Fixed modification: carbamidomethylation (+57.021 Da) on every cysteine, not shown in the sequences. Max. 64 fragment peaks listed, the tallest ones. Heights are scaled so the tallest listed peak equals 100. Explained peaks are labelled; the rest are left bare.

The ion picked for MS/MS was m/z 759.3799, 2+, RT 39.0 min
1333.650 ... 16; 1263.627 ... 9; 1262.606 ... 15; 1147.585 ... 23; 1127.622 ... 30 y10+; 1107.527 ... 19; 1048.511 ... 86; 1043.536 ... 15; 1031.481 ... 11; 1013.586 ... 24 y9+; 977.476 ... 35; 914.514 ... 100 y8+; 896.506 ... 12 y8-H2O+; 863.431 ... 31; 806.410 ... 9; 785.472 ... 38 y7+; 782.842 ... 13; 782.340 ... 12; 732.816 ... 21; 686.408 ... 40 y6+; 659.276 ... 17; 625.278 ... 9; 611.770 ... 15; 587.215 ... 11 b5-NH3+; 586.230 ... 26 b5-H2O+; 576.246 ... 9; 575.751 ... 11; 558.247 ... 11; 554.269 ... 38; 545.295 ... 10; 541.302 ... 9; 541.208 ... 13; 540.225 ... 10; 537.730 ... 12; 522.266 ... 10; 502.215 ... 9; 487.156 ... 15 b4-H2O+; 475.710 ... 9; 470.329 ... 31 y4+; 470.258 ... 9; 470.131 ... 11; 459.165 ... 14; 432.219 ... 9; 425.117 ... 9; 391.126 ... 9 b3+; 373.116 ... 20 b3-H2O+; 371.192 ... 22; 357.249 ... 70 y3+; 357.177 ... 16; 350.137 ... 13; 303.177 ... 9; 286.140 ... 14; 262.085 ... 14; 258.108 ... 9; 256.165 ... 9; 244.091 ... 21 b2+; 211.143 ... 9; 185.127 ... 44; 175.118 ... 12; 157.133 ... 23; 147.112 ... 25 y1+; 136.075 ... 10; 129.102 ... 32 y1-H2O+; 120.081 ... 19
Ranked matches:
* ENM[Oxidation]NVEVTDLPIK | very high
Elemental formula: C64H108N16O24S
Calculated mass: 1516.7443 Da
Mass error: +0.6 ppm
Bonds covered: 9 of 12
Protein match: Nuclear pore complex protein 14 (npp-14, Q17602)
Location: 79-91
Neutral mass: 1516.745 Da
Order not fixed by the main ion series: E1-N2, T8-D9, P11-I12

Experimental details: Derived from Caenorhabditis elegans. The proteins underwent trypsin digestion. Fragmentation was carried out by HCD, with Orbitrap Exploris 480 as the instrument.